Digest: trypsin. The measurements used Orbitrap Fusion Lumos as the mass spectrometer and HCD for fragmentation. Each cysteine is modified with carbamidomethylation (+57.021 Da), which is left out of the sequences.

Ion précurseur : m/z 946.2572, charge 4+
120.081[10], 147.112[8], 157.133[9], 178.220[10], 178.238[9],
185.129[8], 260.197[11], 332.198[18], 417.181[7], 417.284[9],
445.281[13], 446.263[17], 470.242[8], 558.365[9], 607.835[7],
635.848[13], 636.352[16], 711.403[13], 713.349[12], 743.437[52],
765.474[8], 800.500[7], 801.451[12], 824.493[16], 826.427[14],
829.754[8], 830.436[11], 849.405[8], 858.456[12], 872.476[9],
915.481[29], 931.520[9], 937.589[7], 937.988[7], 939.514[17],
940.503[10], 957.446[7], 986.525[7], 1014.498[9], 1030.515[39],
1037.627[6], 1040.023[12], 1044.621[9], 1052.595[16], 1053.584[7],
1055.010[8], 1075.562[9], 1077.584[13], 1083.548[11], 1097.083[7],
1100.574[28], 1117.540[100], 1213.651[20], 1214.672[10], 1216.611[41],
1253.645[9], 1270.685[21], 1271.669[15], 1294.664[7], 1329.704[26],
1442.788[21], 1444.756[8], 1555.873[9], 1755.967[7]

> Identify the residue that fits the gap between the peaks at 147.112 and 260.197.
Delta = 113.085; match: leucine or isoleucine (L/I) (residue mass 113.084).

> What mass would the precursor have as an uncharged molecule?
(m/z − 1.00728) × 4 = 3781.000 Da.

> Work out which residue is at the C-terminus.
That is lysine (K).

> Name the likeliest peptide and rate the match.
AIFILNEANNLGMLDPNSVSLIILVSDGDPTVGELK (confident, 99%)

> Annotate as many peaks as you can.
y11 = 1117.54 | y7 = 743.44 | y12 = 1216.61 | y10 = 1030.52 | y9 = 915.48 | b10 = 1100.57 | y13 = 1329.70 | b12 = 1270.69 | y14 = 1442.79 | b11 = 1213.65 | b3 = 332.20 | y4 = 446.26 | b4 = 445.28 | y8 = 858.46 | b7 = 801.45 | b10-NH3 = 1083.55 | y2 = 260.20 | imm(F) = 120.08 | b12-NH3 = 1253.65 | b8 = 872.48 | b5 = 558.37 | y15 = 1555.87 | a4 = 417.28 | a2 = 157.13 | b2 = 185.13 | y1 = 147.11 | b9 = 986.53 | internal GMLD = 417.18 | y17 = 1755.97

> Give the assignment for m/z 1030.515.
The ion observed at m/z 1030.515 is y10. It represents the last 10 residues (DGDPTVGELK), charge 1+.

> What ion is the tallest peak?
At m/z 1117.540: y11, corresponding to the last 11 residues (SDGDPTVGELK), charge 1+.